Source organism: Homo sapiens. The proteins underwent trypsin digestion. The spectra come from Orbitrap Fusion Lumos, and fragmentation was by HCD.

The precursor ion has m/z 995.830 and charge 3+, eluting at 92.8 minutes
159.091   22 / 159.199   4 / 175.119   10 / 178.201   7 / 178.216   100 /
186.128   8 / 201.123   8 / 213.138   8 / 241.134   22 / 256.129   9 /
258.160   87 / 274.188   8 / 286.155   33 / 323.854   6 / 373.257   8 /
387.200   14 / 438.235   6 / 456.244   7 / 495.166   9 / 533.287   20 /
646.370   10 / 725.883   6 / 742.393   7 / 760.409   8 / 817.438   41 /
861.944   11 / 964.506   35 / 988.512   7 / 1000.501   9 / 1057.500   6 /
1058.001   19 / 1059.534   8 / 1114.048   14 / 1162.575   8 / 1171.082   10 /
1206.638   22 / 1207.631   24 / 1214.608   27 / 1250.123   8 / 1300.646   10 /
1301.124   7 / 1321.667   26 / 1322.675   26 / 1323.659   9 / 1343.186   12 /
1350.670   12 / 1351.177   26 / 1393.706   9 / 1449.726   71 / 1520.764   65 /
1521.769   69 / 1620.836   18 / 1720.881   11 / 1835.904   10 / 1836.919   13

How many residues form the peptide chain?
26 residues.

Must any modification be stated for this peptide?
Yes, this peptide has a diglycine remnant of ubiquitin on K18 and carbamidomethylation on C23.

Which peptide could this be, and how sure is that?
WVTTASLLDYDTVAGADK[GG]FGNIC[Carbamidomethyl]VVR
Estimated probability: 99%

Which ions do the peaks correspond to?
175.119 y1 +R, 274.188 y2 +V, 373.257 y3 +V, 533.287 y4 +C[Carbamidomethyl], 646.370 y5 +I, 760.409 y6 +N, 817.438 y7 +G, 964.506 y8 +F, 1206.638 y9 +K[GG], 1321.667 y10 +D, 1449.726 y12 +GA, 1520.764 y13 +A, 1720.881 y15 +TV, 1835.904 y16 +D, 1057.500 y18++ +DY, 1114.048 y19++ +L, 1350.670 y24++, 286.155 b2 +WV, 387.200 b3 +T, 258.160 a2, 201.123 internal VT, 159.091 W immonium, 1207.631 y9 13C, 1322.675 y10 13C, 1351.177 y24++ 13C, 1521.769 y13 13C, 1836.919 y16 13C